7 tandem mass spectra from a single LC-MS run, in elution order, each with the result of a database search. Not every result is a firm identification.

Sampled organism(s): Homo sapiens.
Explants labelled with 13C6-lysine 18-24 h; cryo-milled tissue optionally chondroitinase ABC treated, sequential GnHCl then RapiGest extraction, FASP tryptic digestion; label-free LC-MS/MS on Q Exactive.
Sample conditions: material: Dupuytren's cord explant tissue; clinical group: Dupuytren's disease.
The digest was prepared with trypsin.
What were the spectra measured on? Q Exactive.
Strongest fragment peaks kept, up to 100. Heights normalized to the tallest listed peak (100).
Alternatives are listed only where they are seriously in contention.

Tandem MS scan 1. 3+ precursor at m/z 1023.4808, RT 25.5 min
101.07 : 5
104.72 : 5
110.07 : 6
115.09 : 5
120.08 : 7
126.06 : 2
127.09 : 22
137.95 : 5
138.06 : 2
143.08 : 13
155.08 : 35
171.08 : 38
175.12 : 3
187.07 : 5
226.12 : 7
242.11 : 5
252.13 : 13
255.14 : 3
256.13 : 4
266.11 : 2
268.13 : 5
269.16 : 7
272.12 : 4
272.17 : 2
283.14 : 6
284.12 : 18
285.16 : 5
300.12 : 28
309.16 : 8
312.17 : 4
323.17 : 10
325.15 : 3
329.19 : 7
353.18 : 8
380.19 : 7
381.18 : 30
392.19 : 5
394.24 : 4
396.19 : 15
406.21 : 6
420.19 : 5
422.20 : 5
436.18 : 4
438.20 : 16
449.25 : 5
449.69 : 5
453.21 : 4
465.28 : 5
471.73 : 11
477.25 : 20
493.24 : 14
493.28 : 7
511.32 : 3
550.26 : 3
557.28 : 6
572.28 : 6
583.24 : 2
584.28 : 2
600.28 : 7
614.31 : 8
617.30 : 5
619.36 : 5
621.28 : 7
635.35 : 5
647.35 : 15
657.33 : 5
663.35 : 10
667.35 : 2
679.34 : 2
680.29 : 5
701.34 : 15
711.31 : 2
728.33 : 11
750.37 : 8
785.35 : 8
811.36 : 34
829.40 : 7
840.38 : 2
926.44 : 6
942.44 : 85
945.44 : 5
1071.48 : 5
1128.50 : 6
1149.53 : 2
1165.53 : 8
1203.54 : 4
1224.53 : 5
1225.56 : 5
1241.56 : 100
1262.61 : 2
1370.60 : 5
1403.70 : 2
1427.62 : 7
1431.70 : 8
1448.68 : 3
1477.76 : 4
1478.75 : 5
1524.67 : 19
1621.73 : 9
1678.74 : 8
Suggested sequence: GLP(ox)GPPGAP(ox)GPQGFQGPPGEP(ox)GEP(ox)GASGPMGPR, probability 55%; or GLP(ox)GPP(ox)GAPGPQGFQGPPGEP(ox)GEP(ox)GASGPMGPR, probability 10%; or GLPGPP(ox)GAP(ox)GPQGFQGPPGEP(ox)GEP(ox)GASGPMGPR, probability 5%; or other, probability 30%
The fragments leave the site open.
Measured neutral mass: 3067.421 Da
Peak assignments, taking the likeliest candidate: 175.12 [y1+ +R], 272.17 [y2+ +P], 329.19 [y3+ +G], 557.28 [y5+ +PM], 614.31 [y6+ +G], 701.34 [y7+ +S], 829.40 [y9+ +GA], 942.44 [y10+ +P(ox)], 471.73 [y10++], 1071.48 [y11+ +E], 1128.50 [y12+ +G], 1241.56 [y13+ +P(ox)], 621.28 [y13++], 1370.60 [y14+ +E], 1427.62 [y15+ +G], 1524.67 [y16+ +P], 1621.73 [y17+ +P], 811.36 [y17++], 1678.74 [y18+ +G], 1203.54 [y25++], 663.35 [b8+], 1262.61 [b14+], 255.14 [y2-NH3+], 312.17 [y3-NH3+], 1224.53 [y13-NH3+], 323.17 [b4-H2O+], 635.35 [a8+], 127.09 [internal-GP-CO], 143.08 [internal-P(ox)G-CO], 155.08 [internal-GP], 171.08 [internal-P(ox)G], 187.07 [internal-GE], 226.12 [internal-PQ], 242.11 [internal-GAP(ox)], 252.13 [internal-GPP], 266.11 [internal-PGE-H2O], 268.13 [internal-P(ox)GP], 283.14 [internal-GPQ], 284.12 [internal-PGE], 300.12 [internal-GEP(ox)], 309.16 [internal-GPPG], 380.19 [internal-QGPP], 381.18 [internal-PPGE], 396.19 [internal-P(ox)GPQ], 422.20 [internal-P(ox)GPPG], 453.21 [internal-P(ox)GPQG], 493.24 [internal-P(ox)GPPGA], 600.28 [internal-P(ox)GPQGF], 101.07 [imm(Q)], 120.08 [imm(F)]

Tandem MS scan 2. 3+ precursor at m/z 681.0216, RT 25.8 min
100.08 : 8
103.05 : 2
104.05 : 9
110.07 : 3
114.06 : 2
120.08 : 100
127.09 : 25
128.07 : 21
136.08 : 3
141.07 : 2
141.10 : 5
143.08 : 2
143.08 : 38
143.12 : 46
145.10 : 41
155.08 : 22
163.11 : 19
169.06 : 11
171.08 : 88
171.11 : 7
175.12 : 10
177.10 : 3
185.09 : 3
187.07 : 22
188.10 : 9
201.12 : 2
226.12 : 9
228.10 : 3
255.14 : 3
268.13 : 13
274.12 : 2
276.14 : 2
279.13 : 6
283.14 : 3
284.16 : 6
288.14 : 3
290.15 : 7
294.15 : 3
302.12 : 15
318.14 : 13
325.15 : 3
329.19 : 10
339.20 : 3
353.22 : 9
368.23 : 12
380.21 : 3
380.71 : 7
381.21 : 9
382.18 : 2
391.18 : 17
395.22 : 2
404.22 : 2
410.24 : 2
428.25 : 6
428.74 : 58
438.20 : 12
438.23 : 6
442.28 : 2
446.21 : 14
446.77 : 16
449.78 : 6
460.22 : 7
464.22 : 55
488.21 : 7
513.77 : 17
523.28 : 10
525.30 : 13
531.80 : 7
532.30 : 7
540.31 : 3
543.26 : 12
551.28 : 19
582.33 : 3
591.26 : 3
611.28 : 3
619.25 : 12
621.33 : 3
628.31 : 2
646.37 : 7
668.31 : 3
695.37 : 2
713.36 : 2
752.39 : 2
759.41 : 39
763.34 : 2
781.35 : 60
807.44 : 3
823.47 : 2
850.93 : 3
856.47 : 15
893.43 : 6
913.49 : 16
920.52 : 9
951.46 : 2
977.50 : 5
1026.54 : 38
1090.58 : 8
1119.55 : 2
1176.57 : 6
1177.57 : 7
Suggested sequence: GLP(ox)GP(ox)P(ox)GIKGPAGIP(ox)GFP(ox)GM(ox)K, probability 70%; or other, probability 30%
Measured neutral mass: 2040.043 Da
Peak assignments: 294.15 [y2+ +M(ox)K], 464.22 [y4+ +P(ox)G], 611.28 [y5+ +F], 668.31 [y6+ +G], 781.35 [y7+ +P(ox)], 391.18 [y7++], 951.46 [y9+ +GI], 1119.55 [y11+ +PA], 1176.57 [y12+ +G], 850.93 [y17++], 171.11 [b2+ +GL], 284.16 [b3+ +P(ox)], 1090.58 [b12+], 276.14 [y2-H2O+], 446.21 [y4-H2O+], 143.12 [a2+], 226.12 [internal-GPA], 283.14 [internal-GPAG], 318.14 [internal-P(ox)GF], 339.20 [internal-PAGI], 488.21 [internal-P(ox)GFP(ox)G], 525.30 [internal-P(ox)P(ox)GIK], 582.33 [internal-P(ox)P(ox)GIKG], 104.05 [imm(M)], 120.08 [imm(F)], 1177.57 [y12+ M+1]

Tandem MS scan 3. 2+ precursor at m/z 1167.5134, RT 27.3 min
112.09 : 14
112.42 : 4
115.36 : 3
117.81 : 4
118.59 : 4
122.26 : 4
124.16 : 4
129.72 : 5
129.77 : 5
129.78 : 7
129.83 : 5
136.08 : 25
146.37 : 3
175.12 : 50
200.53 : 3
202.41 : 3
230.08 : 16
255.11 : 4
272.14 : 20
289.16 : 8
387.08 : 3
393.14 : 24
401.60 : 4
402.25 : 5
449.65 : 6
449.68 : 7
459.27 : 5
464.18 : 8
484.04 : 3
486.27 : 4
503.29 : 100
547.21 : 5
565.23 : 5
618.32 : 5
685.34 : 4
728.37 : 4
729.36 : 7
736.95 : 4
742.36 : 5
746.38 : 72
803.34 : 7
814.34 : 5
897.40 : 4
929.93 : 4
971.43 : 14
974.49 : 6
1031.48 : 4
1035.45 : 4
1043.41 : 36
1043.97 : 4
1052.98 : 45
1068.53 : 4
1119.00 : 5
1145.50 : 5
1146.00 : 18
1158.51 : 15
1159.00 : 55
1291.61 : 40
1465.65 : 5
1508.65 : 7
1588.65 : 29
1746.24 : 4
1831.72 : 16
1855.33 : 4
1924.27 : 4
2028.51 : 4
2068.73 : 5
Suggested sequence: NDYATMLPDSTEIDQDTINR plus a sodium ion in place of a proton (+21.982 Da), site not determined, probability 90%
Source protein: Collagen alpha-2(VI) chain (COL6A2, P12110) | Residues: 214-233 | Measured neutral mass: 2333.012 Da
Peak assignments: 175.12 [y1+ +R], 289.16 [y2+ +N], 402.25 [y3+ +I], 503.29 [y4+ +T], 618.32 [y5+ +D], 746.38 [y6+ +Q], 974.49 [y8+ +ID], 1291.61 [y11+ +STE], 1052.98 [y18++], 230.08 [b2+ +ND], 393.14 [b3+ +Y], 464.18 [b4+ +A], 565.23 [b5+ +T], 1043.41 [b9+], 1588.65 [b14+], 1831.72 [b16+ +QD], 272.14 [y2-NH3+], 486.27 [y4-NH3+], 728.37 [y6-H2O+], 729.36 [y6-NH3+], 1508.65 [y13-NH3+], 1043.97 [y18-H2O++], 547.21 [b5-H2O+], 1158.51 [precursor-H2O++], 1159.00 [precursor-NH3++], 112.09 [imm(R-NH3)], 136.08 [imm(Y)]

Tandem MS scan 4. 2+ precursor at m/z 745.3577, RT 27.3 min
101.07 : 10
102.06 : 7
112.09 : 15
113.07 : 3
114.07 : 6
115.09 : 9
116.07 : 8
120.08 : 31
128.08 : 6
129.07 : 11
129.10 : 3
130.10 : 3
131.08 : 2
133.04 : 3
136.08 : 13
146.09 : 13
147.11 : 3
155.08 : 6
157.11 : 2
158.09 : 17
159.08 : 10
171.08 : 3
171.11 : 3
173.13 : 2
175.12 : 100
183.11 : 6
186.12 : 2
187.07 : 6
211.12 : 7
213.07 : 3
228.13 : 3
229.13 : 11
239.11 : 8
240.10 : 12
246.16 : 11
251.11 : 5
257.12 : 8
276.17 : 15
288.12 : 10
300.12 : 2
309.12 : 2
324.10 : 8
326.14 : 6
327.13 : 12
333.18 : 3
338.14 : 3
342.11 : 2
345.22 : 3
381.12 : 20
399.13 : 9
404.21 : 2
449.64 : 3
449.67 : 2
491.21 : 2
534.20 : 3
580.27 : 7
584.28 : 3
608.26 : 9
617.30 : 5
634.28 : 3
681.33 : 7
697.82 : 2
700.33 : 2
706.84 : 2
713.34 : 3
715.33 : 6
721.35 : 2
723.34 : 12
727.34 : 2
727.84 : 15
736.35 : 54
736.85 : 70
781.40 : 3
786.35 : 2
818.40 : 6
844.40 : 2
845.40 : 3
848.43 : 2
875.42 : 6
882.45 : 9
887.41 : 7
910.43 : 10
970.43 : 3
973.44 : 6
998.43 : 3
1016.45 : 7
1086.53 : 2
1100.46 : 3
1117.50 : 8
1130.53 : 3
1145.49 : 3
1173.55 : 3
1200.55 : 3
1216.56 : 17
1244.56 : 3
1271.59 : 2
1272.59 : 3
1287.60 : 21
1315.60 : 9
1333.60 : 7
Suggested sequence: QQSLETAMSFVAR with a sodium ion in place of a proton (+21.982 Da) (unlocalised), probability 90%
Source protein: Collagen alpha-3(VI) chain (COL6A3, P12111) | Residues: 2484-2496 | Measured neutral mass: 1488.701 Da
Peak assignments: 175.12 [y1+ +R], 246.16 [y2+ +A], 345.22 [y3+ +V], 781.40 [y7+], 882.45 [y8+ +T], 617.30 [y11++ +SLE(na)], 681.33 [y12++ +Q], 257.12 [b2+ +QQ], 608.26 [b5+ +SLE(na)], 998.43 [b9+], 1145.49 [b10+ +F], 1244.56 [b11+ +V], 1315.60 [b12+ +A], 157.11 [y1-H2O+], 158.09 [y1-NH3+], 1016.45 [y9-NH3+], 1216.56 [y11-NH3+], 239.11 [b2-H2O+], 240.10 [b2-NH3+], 326.14 [b3-H2O+], 327.13 [b3-NH3+], 101.07 [a1+], 229.13 [a2+], 580.27 [a5+], 970.43 [a9+], 1117.50 [a10+], 1287.60 [a12+], 736.35 [precursor-H2O++], 736.85 [precursor-NH3++], 171.11 [internal-VA], 112.09 [imm(R-NH3)], 120.08 [imm(F)]

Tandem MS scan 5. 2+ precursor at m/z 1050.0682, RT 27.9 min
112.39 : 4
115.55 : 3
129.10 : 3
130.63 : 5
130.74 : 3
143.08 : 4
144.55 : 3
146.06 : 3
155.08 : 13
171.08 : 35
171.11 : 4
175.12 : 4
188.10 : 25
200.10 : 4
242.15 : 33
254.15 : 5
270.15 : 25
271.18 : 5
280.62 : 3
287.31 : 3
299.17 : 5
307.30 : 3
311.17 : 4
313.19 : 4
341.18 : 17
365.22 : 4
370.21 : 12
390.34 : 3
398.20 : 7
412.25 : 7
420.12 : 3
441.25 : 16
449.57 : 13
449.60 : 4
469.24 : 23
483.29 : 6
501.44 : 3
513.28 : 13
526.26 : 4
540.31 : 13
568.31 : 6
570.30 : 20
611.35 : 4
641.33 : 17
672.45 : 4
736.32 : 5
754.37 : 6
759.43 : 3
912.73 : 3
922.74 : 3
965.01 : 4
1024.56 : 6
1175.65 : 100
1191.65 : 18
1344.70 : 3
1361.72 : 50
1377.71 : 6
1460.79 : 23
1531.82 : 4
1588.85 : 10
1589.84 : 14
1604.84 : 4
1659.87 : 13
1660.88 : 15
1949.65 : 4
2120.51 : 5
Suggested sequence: GLP(ox)GVAGAVGEPGPLGIAGPP(ox)GAR, probability 70%; or other, probability 30%
Measured neutral mass: 2098.122 Da
Peak assignments: 175.12 [y1+ +R], 513.28 [y5+], 570.30 [y6+ +G], 641.33 [y7+ +A], 1175.65 [y13+], 1361.72 [y15+ +GE], 1460.79 [y16+ +V], 1531.82 [y17+ +A], 1588.85 [y18+ +G], 1659.87 [y19+ +A], 965.01 [y22++ +P(ox)GV], 171.11 [b2+ +GL], 341.18 [b4+ +P(ox)G], 568.31 [b7+ +VAG], 1344.70 [y15-NH3+], 313.19 [a4+], 540.31 [a7+], 143.08 [internal-P(ox)G-CO], 155.08 [internal-PG], 171.08 [internal-P(ox)G], 200.10 [internal-AGA], 242.15 [internal-GIA], 270.15 [internal-P(ox)GV], 299.17 [internal-VAGA], 365.22 [internal-PGPL], 398.20 [internal-P(ox)GVAG], 469.24 [internal-P(ox)GVAGA], 1660.88 [y19+ M+1]

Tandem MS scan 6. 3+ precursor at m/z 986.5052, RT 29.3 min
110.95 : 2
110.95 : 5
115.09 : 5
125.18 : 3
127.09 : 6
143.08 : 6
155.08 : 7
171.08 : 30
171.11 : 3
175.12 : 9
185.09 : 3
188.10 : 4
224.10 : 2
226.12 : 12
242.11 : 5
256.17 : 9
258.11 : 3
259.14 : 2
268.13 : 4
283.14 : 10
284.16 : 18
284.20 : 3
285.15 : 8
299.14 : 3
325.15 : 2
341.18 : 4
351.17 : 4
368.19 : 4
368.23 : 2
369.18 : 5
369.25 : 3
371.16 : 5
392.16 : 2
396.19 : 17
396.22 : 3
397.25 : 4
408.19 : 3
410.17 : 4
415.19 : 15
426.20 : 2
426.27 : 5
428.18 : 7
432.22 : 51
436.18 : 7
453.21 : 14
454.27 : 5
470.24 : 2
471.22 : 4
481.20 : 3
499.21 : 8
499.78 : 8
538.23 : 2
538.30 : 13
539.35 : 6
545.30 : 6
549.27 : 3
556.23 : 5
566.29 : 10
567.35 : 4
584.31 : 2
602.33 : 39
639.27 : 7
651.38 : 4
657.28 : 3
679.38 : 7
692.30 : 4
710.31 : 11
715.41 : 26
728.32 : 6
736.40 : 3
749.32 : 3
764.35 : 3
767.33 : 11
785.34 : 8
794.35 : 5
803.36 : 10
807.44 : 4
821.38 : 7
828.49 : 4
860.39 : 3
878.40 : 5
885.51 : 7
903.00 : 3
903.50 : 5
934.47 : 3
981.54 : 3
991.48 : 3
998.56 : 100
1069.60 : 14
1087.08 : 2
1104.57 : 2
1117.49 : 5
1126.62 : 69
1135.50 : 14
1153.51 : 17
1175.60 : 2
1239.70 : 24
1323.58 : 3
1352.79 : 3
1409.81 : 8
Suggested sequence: GPSGEAGTAGPP(ox)GTP(ox)GPQGLLGAP(ox)GILGLP(ox)GSR, probability 65%; or other, probability 35%
Measured neutral mass: 2956.494 Da
Peak assignments: 175.12 [y1+ +R], 432.22 [y4+ +P(ox)GS], 545.30 [y5+ +L], 602.33 [y6+ +G], 715.41 [y7+ +L], 828.49 [y8+ +I], 885.51 [y9+ +G], 998.56 [y10+ +P(ox)], 499.78 [y10++], 1069.60 [y11+ +A], 1126.62 [y12+ +G], 1239.70 [y13+ +L], 1352.79 [y14+ +L], 1409.81 [y15+ +G], 903.00 [y19++], 1087.08 [y23++], 155.08 [b2+ +GP], 242.11 [b3+ +S], 299.14 [b4+ +G], 428.18 [b5+ +E], 499.21 [b6+ +A], 556.23 [b7+ +G], 657.28 [b8+ +T], 728.32 [b9+ +A], 785.34 [b10+ +G], 1153.51 [b14+], 1323.58 [b16+ +P(ox)G], 415.19 [y4-NH3+], 981.54 [y10-NH3+], 224.10 [b3-H2O+], 410.17 [b5-H2O+], 481.20 [b6-H2O+], 538.23 [b7-H2O+], 639.27 [b8-H2O+], 710.31 [b9-H2O+], 767.33 [b10-H2O+], 1135.50 [b14-H2O+], 127.09 [a2+], 471.22 [a6+], 143.08 [internal-P(ox)G-CO], 171.08 [internal-P(ox)G], 171.11 [internal-GL], 185.09 [internal-PS], 226.12 [internal-PQ], 258.11 [internal-GEA], 268.13 [internal-GPP(ox)], 283.14 [internal-GPQ], 284.16 [internal-P(ox)GI], 284.20 [internal-GLL], 325.15 [internal-GPP(ox)G], 341.18 [internal-GLP(ox)G], 369.18 [internal-PP(ox)GT], 371.16 [internal-PSGE], 396.19 [internal-P(ox)GPQ], 396.22 [internal-PQGL], 397.25 [internal-P(ox)GIL], 453.21 [internal-P(ox)GPQG], 454.27 [internal-P(ox)GILG], 566.29 [internal-P(ox)GPQGL], 567.35 [internal-P(ox)GILGL], 903.50 [y19++ M+1]

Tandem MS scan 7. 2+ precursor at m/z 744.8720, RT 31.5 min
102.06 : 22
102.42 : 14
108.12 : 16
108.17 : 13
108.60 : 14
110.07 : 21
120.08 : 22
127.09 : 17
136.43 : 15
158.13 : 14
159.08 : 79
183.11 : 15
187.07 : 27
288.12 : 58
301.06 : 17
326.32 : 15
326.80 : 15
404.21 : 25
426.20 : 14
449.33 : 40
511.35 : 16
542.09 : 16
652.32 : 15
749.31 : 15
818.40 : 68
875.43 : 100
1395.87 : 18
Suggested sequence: TGEVGAVGPP(ox)GFAGEK, probability 35%; or other, probability 65%
Measured neutral mass: 1487.729 Da
Peak assignments: 404.21 [y4+], 818.40 [y8+], 875.43 [y9+ +G], 159.08 [b2+ +TG], 288.12 [b3+ +E], 426.20 [b5-H2O+], 187.07 [internal-GE], 102.06 [imm(E)], 120.08 [imm(F)]